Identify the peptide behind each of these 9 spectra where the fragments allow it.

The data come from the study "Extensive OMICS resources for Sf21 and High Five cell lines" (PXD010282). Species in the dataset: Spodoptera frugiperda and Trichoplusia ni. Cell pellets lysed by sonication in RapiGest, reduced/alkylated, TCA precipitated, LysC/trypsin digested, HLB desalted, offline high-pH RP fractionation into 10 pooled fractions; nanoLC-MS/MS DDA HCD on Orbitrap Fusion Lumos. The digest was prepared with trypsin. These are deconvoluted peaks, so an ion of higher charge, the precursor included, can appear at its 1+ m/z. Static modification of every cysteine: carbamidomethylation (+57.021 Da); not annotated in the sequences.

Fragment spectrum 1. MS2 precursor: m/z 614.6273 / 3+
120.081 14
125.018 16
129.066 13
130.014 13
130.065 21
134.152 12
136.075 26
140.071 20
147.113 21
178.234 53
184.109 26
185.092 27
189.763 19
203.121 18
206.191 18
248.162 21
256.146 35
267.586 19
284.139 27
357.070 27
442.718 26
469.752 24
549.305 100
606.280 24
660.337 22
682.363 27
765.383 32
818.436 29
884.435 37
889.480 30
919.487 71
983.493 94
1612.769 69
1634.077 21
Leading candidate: none found
Neutral mass: 1840.860 Da

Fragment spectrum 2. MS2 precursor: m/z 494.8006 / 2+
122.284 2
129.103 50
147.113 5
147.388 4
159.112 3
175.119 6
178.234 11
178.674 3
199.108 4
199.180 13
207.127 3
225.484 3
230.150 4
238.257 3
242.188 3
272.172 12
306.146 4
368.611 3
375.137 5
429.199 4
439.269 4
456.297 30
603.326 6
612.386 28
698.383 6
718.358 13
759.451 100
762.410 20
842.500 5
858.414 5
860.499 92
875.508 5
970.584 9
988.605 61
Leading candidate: KTFGVPIAR (high)
PTMs: none | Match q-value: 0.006 | Neutral mass: 987.587 Da | Residues whose order the peaks leave open: G4-V5, P6-A8
Interpreted peaks:
122.284 2 unassigned
129.103 50 unassigned
147.113 5 unassigned
147.388 4 unassigned
159.112 3 unassigned
175.119 6 y1
178.234 11 unassigned
178.674 3 unassigned
199.108 4 unassigned
199.180 13 unassigned
207.127 3 unassigned
225.484 3 unassigned
230.150 4 b2
238.257 3 unassigned
242.188 3 unassigned
272.172 12 unassigned
306.146 4 int. TFG
368.611 3 unassigned
375.137 5 unassigned
429.199 4 unassigned
439.269 4 y4-NH3
456.297 30 y4
603.326 6 unassigned
612.386 28 y6
698.383 6 unassigned
718.358 13 unassigned
759.451 100 y7
762.410 20 unassigned
842.500 5 unassigned
858.414 5 unassigned
860.499 92 y8
875.508 5 unassigned
970.584 9 unassigned
988.605 61 unassigned

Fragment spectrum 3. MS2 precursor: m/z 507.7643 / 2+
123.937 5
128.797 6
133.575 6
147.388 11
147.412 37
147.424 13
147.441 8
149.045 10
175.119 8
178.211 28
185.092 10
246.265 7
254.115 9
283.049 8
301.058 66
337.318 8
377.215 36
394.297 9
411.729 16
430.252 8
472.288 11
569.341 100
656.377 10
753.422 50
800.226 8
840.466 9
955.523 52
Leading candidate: SSSPSPPTVR (very high)
PTMs: none | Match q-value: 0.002 | Neutral mass: 1013.514 Da | Residues whose order the peaks leave open: P7-V9
Interpreted peaks:
123.937 5 unassigned
128.797 6 unassigned
133.575 6 unassigned
147.388 11 unassigned
147.412 37 unassigned
147.424 13 unassigned
147.441 8 unassigned
149.045 10 unassigned
175.119 8 y1
178.211 28 unassigned
185.092 10 int. SP
246.265 7 unassigned
254.115 9 unassigned
283.049 8 unassigned
301.058 66 unassigned
337.318 8 unassigned
377.215 36 y7 2+
394.297 9 unassigned
411.729 16 y8-H2O 2+
430.252 8 unassigned
472.288 11 y4
569.341 100 y5
656.377 10 y6
753.422 50 y7
800.226 8 unassigned
840.466 9 y8
955.523 52 unassigned

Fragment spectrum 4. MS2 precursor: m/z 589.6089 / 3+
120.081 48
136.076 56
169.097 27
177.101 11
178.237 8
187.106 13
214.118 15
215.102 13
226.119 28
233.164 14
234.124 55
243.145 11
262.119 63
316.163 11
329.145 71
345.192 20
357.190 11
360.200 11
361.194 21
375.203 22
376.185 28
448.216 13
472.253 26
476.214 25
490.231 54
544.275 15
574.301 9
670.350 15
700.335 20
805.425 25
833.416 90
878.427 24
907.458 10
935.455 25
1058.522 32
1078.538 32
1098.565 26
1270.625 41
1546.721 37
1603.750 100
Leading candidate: YGFEGDIFSFESGRR (moderate)
Neutral mass: 1765.805 Da
Interpreted peaks:
120.081 48 F immonium
136.076 56 Y immonium
169.097 27 unassigned
177.101 11 unassigned
178.237 8 unassigned
187.106 13 unassigned
214.118 15 unassigned
215.102 13 unassigned
226.119 28 unassigned
233.164 14 unassigned
234.124 55 unassigned
243.145 11 unassigned
262.119 63 unassigned
316.163 11 unassigned
329.145 71 unassigned
345.192 20 unassigned
357.190 11 unassigned
360.200 11 unassigned
361.194 21 unassigned
375.203 22 unassigned
376.185 28 int. DIF
448.216 13 unassigned
472.253 26 unassigned
476.214 25 unassigned
490.231 54 unassigned
544.275 15 unassigned
574.301 9 unassigned
670.350 15 unassigned
700.335 20 y12 2+
805.425 25 unassigned
833.416 90 unassigned
878.427 24 unassigned
907.458 10 unassigned
935.455 25 unassigned
1058.522 32 unassigned
1078.538 32 unassigned
1098.565 26 y9
1270.625 41 y11
1546.721 37 y13
1603.750 100 y14

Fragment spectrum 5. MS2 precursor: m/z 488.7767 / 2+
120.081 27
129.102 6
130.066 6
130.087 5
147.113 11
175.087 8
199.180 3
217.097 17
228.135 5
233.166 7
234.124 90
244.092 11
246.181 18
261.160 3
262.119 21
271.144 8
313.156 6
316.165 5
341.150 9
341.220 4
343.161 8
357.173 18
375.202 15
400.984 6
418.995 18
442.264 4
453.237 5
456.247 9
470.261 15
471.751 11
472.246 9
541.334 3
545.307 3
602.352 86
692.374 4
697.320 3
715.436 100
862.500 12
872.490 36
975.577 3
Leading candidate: NFLLNEVK (moderate)
Neutral mass: 975.539 Da
Interpreted peaks:
120.081 27 F immonium
129.102 6 y1-H2O
130.066 6 unassigned
130.087 5 y1-NH3
147.113 11 y1
175.087 8 unassigned
199.180 3 unassigned
217.097 17 unassigned
228.135 5 int. LN
233.166 7 int. FL-CO
234.124 90 a2
244.092 11 int. NE
246.181 18 y2
261.160 3 int. FL
262.119 21 b2
271.144 8 unassigned
313.156 6 unassigned
316.165 5 unassigned
341.150 9 unassigned
341.220 4 int. LLN
343.161 8 int. NEV
357.173 18 unassigned
375.202 15 b3
400.984 6 unassigned
418.995 18 unassigned
442.264 4 unassigned
453.237 5 unassigned
456.247 9 int. LNEV
470.261 15 int. LLNE
471.751 11 unassigned
472.246 9 y4-NH3
541.334 3 unassigned
545.307 3 unassigned
602.352 86 y5
692.374 4 unassigned
697.320 3 unassigned
715.436 100 y6
862.500 12 y7
872.490 36 unassigned
975.577 3 unassigned

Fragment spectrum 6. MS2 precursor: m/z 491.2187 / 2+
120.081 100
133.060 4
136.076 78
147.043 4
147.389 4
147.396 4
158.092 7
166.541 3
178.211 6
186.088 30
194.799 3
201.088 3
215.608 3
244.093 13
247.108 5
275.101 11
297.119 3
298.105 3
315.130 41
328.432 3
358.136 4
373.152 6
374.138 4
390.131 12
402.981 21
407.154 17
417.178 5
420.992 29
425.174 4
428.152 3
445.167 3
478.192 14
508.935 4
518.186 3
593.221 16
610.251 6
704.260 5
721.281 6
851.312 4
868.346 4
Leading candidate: none found
Neutral mass: 980.423 Da

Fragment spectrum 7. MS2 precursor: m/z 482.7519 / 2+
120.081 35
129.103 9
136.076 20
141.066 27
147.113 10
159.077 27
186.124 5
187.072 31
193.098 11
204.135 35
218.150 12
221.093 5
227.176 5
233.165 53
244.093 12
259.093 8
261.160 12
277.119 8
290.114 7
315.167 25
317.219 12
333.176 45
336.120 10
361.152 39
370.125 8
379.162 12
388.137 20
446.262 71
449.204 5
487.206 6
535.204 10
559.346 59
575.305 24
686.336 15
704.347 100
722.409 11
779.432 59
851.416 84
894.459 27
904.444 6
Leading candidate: LFEEEVAK (very high)
PTMs: none | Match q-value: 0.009 | Neutral mass: 963.489 Da | Residues whose order the peaks leave open: none
Interpreted peaks:
120.081 35 F immonium
129.103 9 y1-H2O
136.076 20 unassigned
141.066 27 unassigned
147.113 10 y1
159.077 27 unassigned
186.124 5 unassigned
187.072 31 unassigned
193.098 11 unassigned
204.135 35 unassigned
218.150 12 y2
221.093 5 unassigned
227.176 5 unassigned
233.165 53 a2
244.093 12 unassigned
259.093 8 int. EE
261.160 12 b2
277.119 8 int. FE
290.114 7 unassigned
315.167 25 unassigned
317.219 12 y3
333.176 45 unassigned
336.120 10 unassigned
361.152 39 unassigned
370.125 8 int. EEE-H2O
379.162 12 unassigned
388.137 20 int. EEE
446.262 71 y4
449.204 5 unassigned
487.206 6 int. EEEV
535.204 10 int. FEEE
559.346 59 unassigned
575.305 24 y5
686.336 15 y6-H2O
704.347 100 y6
722.409 11 unassigned
779.432 59 unassigned
851.416 84 y7
894.459 27 unassigned
904.444 6 unassigned

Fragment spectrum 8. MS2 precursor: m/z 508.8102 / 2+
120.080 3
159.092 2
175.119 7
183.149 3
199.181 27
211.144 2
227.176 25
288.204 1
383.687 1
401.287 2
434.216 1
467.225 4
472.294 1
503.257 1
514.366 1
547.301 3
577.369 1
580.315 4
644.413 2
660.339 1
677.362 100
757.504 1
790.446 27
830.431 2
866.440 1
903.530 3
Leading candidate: LIIPIYER (low) or LIIPLYER (very low)
Neutral mass: 1015.606 Da
Interpreted peaks for the leading candidate:
120.080 3 unassigned
159.092 2 unassigned
175.119 7 y1
183.149 3 int. IP-CO
199.181 27 a2
211.144 2 int. IP
227.176 25 b2
288.204 1 unassigned
383.687 1 unassigned
401.287 2 unassigned
434.216 1 unassigned
467.225 4 y3
472.294 1 unassigned
503.257 1 unassigned
514.366 1 unassigned
547.301 3 unassigned
577.369 1 unassigned
580.315 4 y4
644.413 2 unassigned
660.339 1 y5-NH3
677.362 100 y5
757.504 1 unassigned
790.446 27 y6
830.431 2 unassigned
866.440 1 unassigned
903.530 3 y7

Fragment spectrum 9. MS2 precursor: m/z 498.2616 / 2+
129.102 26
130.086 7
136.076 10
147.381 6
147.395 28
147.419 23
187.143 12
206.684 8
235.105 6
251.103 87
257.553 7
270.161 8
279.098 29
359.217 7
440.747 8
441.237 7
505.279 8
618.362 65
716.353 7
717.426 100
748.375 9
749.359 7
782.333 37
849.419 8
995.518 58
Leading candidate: DYVIRSDK (high)
PTMs: none | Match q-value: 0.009 | Neutral mass: 994.509 Da | Residues whose order the peaks leave open: R5-D7
Interpreted peaks:
129.102 26 y1-H2O
130.086 7 y1-NH3
136.076 10 Y immonium
147.381 6 unassigned
147.395 28 unassigned
147.419 23 unassigned
187.143 12 unassigned
206.684 8 unassigned
235.105 6 unassigned
251.103 87 a2
257.553 7 unassigned
270.161 8 unassigned
279.098 29 b2
359.217 7 y6 2+
440.747 8 y7 2+
441.237 7 unassigned
505.279 8 y4
618.362 65 y5
716.353 7 unassigned
717.426 100 y6
748.375 9 unassigned
749.359 7 unassigned
782.333 37 unassigned
849.419 8 b7
995.518 58 precursor